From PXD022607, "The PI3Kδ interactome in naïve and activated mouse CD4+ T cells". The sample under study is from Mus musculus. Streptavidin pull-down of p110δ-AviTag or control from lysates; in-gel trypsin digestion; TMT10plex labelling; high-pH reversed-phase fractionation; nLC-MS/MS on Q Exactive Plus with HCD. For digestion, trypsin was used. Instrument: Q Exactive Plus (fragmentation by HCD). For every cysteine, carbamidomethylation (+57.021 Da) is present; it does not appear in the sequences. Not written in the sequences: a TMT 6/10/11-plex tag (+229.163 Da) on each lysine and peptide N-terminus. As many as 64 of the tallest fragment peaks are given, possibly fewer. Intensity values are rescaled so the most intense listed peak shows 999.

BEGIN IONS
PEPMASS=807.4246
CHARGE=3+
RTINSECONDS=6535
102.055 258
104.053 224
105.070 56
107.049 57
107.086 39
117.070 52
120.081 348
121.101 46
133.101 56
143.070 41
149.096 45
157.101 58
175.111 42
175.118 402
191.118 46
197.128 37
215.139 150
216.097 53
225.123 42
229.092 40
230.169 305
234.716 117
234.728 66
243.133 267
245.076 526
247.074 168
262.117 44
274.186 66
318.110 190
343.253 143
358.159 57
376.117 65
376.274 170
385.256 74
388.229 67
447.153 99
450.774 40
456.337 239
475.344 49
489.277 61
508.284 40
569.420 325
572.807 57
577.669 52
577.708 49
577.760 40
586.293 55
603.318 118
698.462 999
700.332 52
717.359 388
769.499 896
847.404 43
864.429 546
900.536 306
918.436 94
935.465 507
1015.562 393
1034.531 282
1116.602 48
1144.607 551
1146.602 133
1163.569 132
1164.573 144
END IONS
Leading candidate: LLLEAMDELEVAFNNTNVR
Probability: 99%
Molecular formula: C103[13C]4H175N26[15N]O34S | Mass error: -4.1 ppm | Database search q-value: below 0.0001 | Protein match: Acetyl-CoA carboxylase 1 (Acaca, Q5SWU9) | Residues: 1448-1466 | Measured neutral mass: 2419.252 Da | Order not fixed by the main ion series: none
Assigned peaks: 102.06: immonium E, 104.05: immonium M, 120.08: immonium F, 175.12: y1, 215.14: int. LE-CO, 216.10: int. NT, 225.12: int. LE-H2O, 229.09: int. NN, 230.17: whole tag, 243.13: int. LE, 245.08: int. DE, 247.07: int. MD, 262.12: int. FN, 274.19: y2, 318.11: int. AMD, 343.25: b1, 358.16: int. DEL, 376.12: int. MDE, 388.23: y3, 447.15: int. EAMD, 456.34: b2, 489.28: y4, 569.42: b3, 586.29: y5-NH3, 603.32: y5, 698.46: b4, 700.33: y6-NH3, 717.36: y6, 769.50: b5, 847.40: y7-NH3, 864.43: y7, 900.54: b6, 918.44: y8-NH3, 935.47: y8, 1015.56: b7, 1034.53: y9, 1144.61: b8, 1163.57: y10, 1164.57: y10 iso1